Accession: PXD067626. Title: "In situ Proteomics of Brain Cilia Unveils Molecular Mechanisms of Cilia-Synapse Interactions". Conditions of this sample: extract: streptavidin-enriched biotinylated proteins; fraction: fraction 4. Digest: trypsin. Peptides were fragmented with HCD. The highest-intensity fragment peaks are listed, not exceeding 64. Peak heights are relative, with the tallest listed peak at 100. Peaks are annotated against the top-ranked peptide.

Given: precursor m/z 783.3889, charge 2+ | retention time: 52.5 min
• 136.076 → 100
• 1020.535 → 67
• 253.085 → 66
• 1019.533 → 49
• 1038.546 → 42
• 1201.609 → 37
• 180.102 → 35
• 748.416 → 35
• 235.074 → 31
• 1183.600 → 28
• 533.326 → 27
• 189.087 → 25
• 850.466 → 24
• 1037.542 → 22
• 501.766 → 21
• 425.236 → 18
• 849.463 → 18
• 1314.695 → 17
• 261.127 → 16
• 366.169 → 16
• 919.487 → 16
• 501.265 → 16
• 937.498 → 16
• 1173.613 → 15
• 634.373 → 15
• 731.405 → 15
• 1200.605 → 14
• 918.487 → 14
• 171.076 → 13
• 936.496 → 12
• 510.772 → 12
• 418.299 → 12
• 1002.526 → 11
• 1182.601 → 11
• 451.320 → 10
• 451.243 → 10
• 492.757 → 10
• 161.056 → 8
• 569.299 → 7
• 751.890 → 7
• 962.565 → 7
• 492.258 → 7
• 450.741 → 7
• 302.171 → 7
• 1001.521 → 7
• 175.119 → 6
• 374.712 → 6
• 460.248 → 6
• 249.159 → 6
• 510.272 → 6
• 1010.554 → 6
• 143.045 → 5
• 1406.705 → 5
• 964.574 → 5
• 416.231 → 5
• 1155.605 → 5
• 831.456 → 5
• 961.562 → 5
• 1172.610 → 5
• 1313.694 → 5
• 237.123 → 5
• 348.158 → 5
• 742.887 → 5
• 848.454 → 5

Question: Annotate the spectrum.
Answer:
ion	m/z
y2 +M(ox)S	253.085
y3 +L	366.169
b1 +(tmtpro)-L	418.299
b2 +D	533.326
b3 +T	634.373
b4 +N	748.416
b5 +T	849.463
b6 +S	936.496
b7 +T	1037.542
b8 +Y	1200.605
b9 +L	1313.694
y2-CH4SO	189.087
y2-H2O	235.074
y3-CH4SO	302.171
y3-H2O	348.158
b5-H2O	831.456
b6-H2O	918.487
b7-H2O	1019.533
b8-H2O	1182.601
a8	1172.610
internal-LM(ox)	261.127
imm Y	136.076
b6-H2O iso1	919.487

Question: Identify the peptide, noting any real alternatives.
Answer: (tmtpro)-LDTNTSTYLM(ox)S
Confidence in the match: confident

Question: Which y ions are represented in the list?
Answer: y2 and y3.